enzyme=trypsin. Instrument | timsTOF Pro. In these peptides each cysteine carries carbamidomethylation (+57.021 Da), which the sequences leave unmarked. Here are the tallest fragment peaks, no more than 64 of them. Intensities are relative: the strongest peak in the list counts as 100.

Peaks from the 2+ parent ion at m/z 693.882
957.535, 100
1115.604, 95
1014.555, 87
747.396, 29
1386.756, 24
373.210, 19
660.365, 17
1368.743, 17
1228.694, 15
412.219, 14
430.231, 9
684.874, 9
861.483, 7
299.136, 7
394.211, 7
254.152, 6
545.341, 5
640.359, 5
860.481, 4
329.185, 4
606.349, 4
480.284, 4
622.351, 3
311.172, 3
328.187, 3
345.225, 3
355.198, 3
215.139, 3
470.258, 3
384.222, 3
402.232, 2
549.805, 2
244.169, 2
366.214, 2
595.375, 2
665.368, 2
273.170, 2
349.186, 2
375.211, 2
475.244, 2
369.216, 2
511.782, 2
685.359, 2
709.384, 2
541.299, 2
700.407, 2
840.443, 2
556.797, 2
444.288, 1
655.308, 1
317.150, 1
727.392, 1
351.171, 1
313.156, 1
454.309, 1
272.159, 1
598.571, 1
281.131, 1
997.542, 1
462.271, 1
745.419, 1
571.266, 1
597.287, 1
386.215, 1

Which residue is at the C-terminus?
Arginine (R).

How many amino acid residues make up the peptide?
Length: 14 residues.

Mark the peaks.
345.225 (y3), 444.288 (y4), 545.341 (y5), 660.365 (y6), 747.396 (y7), 860.481 (y8), 957.535 (y9), 1014.555 (y10), 1115.604 (y11), 1228.694 (y12), 665.368 (y13^2), 272.159 (b3), 373.210 (b4), 430.231 (b5), 640.359 (b7), 727.392 (b8), 470.258 (y9-H2O^2), 997.542 (y10-NH3), 254.152 (b3-H2O), 355.198 (b4-H2O), 412.219 (b5-H2O), 622.351 (b7-H2O), 709.384 (b8-H2O), 244.169 (a3), 402.232 (a5), 684.874 (precursor-H2O^2), 685.359 (precursor-NH3^2), 1386.756 (precursor), 215.139 (TI internal)

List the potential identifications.
GTITGPLSDTVAVR
Assignment confidence: 99%
Could also be: none close

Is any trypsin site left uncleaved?
Zero.